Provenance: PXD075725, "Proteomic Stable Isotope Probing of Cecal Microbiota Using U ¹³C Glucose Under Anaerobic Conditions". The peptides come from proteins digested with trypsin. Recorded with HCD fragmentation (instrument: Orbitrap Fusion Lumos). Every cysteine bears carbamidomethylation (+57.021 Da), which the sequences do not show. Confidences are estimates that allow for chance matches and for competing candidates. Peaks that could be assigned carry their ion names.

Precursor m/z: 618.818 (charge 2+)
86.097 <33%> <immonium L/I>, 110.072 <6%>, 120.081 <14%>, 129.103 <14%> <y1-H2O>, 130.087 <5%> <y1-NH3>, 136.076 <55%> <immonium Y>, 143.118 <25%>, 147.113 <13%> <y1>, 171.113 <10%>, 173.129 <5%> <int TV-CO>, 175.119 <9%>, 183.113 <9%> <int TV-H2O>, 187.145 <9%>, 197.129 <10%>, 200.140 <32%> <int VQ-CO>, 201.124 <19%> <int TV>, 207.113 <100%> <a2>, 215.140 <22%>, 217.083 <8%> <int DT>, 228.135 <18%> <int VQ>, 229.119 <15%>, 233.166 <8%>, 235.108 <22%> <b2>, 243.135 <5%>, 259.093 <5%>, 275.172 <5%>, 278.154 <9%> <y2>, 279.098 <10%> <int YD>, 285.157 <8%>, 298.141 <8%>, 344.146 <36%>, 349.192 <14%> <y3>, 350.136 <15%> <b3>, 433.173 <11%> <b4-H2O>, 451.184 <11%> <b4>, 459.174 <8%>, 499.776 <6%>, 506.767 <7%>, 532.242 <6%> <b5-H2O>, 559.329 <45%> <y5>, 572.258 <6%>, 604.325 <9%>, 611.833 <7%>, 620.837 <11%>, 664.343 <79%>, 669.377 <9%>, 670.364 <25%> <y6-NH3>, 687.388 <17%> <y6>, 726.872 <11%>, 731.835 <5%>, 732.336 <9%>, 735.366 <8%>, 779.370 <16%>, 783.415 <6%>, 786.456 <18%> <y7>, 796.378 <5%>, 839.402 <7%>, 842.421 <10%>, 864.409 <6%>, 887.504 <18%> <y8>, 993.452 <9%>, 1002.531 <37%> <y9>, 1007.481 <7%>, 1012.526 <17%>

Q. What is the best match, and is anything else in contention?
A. AYDTVQPIAMK
Reliability: secure, 99%
Likely co-fragmented peptide: LDDLDPGTAYR/2 at m/z 618.30, with y1 175.119, b2 229.119, b3 344.146, b5 572.258, y6 664.343, y7 779.370, y9 1007.481